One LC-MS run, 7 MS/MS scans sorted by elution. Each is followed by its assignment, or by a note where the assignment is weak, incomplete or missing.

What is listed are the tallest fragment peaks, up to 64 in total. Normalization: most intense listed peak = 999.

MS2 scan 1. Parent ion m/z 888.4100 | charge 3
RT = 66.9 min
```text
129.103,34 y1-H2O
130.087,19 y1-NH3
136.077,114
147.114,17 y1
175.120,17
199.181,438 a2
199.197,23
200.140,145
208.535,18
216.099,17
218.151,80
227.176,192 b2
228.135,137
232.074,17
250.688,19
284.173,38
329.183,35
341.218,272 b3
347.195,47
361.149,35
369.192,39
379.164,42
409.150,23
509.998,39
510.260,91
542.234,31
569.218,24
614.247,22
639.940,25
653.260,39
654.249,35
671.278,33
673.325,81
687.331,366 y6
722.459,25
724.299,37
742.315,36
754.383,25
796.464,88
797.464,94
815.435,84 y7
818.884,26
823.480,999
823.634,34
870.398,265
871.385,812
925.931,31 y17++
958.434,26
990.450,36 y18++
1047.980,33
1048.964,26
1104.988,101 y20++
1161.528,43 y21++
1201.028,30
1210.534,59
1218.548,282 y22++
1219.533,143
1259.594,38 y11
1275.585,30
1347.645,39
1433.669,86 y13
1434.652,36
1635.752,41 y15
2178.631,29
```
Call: IINLDNESQTTSSSNNEKPGEQEK with an M+1 precursor
P(correct): 85%
Chemical formula: C107H176N32O47
Cleavages seen: 11 of 23

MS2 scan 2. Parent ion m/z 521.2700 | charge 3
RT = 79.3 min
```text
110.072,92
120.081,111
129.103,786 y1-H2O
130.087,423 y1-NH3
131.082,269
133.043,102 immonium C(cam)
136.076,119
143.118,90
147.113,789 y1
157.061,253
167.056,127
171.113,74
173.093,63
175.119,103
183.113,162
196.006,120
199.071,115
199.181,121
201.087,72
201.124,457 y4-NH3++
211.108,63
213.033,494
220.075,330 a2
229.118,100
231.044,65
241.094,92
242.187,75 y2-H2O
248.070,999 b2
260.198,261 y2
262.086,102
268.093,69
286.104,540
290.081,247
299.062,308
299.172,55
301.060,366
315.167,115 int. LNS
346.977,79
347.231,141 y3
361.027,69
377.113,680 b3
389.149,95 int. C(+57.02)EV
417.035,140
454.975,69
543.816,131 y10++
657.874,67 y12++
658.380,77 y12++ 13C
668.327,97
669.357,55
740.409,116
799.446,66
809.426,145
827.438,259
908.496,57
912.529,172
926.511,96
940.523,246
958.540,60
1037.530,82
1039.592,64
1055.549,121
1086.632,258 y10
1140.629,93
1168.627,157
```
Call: SC(+57.02)EVPTRLNSASLK
P(correct): 90%
Chemical formula: C64H112N20O23S
Precursor mass error: -3.1 ppm
Cleavages seen: 6 of 13

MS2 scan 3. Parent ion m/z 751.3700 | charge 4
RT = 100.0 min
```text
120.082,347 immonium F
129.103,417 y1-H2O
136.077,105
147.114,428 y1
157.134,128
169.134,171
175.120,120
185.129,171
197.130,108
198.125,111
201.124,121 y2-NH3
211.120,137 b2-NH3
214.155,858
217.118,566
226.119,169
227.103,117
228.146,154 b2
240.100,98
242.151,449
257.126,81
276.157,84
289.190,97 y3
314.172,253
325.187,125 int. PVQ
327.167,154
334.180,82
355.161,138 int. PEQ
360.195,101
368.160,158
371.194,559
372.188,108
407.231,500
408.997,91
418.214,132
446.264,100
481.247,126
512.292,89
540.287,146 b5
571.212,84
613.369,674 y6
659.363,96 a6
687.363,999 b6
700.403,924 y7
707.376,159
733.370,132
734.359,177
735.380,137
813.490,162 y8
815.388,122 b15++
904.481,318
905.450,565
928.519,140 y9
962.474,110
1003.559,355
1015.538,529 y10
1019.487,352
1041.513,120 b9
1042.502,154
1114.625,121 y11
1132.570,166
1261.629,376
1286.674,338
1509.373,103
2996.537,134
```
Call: ARPSQFPEQSSSAQQN(+0.98)GSVSDISPVQAAK
P(correct): 70%
Also possible: ARPSQFPEQSSSAQQNGSVSDISPVQAAK with an M+1 precursor (prob. 10%)

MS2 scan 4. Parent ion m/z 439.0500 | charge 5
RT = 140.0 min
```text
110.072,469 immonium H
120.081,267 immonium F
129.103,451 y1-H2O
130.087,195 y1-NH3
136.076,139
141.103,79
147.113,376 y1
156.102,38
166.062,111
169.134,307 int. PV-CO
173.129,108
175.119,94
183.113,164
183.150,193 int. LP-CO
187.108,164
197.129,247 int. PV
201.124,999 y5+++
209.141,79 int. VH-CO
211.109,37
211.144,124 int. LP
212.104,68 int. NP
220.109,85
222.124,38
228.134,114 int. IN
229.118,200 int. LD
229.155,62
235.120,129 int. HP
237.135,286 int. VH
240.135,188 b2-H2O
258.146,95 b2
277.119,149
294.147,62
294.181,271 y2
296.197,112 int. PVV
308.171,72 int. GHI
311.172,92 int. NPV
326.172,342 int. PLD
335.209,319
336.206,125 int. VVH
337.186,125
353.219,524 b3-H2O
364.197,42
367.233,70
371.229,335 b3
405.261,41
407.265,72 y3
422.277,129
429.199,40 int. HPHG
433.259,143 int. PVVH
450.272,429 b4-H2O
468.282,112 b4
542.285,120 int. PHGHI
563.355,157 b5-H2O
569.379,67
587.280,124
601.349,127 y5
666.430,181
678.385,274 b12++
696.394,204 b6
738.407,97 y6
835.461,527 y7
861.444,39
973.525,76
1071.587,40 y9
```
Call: EKLPLDINPVVHPHGHIFK with an M+1 precursor
P(correct): 65%
Also possible: EKLPLDIN(+0.98)PVVHPHGHIFK (prob. 25%)

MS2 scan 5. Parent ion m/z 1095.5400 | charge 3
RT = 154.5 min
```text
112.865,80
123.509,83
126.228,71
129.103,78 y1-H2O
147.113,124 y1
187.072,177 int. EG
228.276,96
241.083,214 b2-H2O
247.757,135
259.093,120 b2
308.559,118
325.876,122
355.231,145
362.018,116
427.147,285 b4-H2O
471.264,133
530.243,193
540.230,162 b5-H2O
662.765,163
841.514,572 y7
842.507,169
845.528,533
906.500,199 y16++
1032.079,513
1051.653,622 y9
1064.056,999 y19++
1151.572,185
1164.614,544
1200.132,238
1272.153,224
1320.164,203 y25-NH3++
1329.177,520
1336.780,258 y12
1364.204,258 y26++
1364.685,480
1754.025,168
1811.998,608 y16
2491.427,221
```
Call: EEEGLANGSAAEPAM(+15.99)PNTYGVEPLPQEVLKK
P(correct): 90%
Chemical formula: C142H226N36O51S
Precursor mass error: +1.9 ppm
Cleavages seen: 8 of 30

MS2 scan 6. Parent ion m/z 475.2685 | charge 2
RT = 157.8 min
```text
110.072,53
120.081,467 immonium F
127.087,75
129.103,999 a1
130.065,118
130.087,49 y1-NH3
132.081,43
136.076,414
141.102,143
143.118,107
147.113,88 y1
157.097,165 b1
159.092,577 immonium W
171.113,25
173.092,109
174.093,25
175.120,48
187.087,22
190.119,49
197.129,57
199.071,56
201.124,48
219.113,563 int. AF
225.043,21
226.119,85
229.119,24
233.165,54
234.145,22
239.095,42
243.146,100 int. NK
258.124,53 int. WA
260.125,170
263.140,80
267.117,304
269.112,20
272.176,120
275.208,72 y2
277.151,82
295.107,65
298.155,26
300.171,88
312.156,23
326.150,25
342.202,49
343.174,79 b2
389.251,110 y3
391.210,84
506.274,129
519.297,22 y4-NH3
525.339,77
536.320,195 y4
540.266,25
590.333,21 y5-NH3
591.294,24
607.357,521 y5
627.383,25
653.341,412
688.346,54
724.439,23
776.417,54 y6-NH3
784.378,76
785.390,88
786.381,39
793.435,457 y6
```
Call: (+43.01)-IWAFNKK
P(correct): 99%
Chemical formula: C46H68N12O10
Precursor mass error: +4.5 ppm
Cleavages seen: 6 of 6

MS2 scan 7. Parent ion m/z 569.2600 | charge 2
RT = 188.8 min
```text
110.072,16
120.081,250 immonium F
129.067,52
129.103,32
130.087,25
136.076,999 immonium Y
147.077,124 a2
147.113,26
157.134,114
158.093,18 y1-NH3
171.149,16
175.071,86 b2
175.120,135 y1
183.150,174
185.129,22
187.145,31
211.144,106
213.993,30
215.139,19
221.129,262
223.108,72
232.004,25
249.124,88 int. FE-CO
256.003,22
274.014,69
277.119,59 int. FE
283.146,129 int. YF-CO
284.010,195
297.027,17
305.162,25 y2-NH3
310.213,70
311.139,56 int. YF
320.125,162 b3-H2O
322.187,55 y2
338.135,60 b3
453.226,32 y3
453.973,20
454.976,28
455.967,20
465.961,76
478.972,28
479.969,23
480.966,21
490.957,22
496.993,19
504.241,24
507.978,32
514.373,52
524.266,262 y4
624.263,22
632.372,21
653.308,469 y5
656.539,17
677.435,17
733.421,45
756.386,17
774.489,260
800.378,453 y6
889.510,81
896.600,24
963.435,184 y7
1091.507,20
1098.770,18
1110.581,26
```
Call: SSYFEAMFR
P(correct): 90%
Chemical formula: C52H72N12O15S
Precursor mass error: +8.2 ppm
Cleavages seen: 7 of 8

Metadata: organism=Homo sapiens. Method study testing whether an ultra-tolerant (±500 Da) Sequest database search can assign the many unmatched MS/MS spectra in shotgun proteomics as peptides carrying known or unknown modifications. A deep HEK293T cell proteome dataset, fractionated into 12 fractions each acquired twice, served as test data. Recorded for this sample: strain: HEK293T; material: cells; method: Q Exactive, data-dependent MS/MS. Protein cleavage by trypsin. Fragmentation used: HCD.